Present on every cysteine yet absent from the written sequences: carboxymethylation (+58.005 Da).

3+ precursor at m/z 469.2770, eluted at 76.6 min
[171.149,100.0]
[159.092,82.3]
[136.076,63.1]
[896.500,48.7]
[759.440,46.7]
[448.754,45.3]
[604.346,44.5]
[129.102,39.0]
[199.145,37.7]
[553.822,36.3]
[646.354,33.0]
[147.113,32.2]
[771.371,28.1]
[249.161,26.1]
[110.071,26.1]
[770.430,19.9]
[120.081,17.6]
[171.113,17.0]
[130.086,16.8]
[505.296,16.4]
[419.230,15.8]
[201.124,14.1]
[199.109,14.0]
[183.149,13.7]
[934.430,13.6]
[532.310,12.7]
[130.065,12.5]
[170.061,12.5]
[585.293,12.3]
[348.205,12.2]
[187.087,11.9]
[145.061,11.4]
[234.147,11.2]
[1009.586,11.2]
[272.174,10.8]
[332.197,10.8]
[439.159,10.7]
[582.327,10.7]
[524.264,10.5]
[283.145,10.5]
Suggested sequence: VVTPLHINLSGQK
Estimated probability: 0.99
PTMs: none | Molecular formula: C63H108N18O18 | Calculated monoisotopic mass: 1404.8089 Da | Error: +0.2 ppm | Bond coverage: 10 of 12 | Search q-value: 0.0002 | Protein: Disks large homolog 5 (DLG5, Q8TDM6) | Protein positions: 716-728 | Protein's organism: Homo sapiens | Residues the ladder does not order: G11-Q12
Peak identities:
147.113,y1
332.197,y3
419.230,y4
532.310,y5
646.354,y6
759.440,y7
896.500,y8
448.754,y8^2+
1009.586,y9
505.296,y9^2+
553.822,y10^2+
604.346,y11^2+
199.145,b2
129.102,y1-H2O
130.086,y1-NH3
171.149,a2
145.061,internal SG
171.113,internal TP-CO
199.109,internal TP
201.124,internal VT
348.205,internal PLH
110.071,H immonium

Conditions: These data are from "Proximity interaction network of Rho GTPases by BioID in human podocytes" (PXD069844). The sample was prepared from Homo sapiens. Conditions of this sample: material: immortalized podocytes, streptavidin pulldown; treatment: BioID bait Rac1; genotype: nucleotide-free mutant. The enzyme used for digestion was trypsin. Mass spectrometer used: Orbitrap Fusion.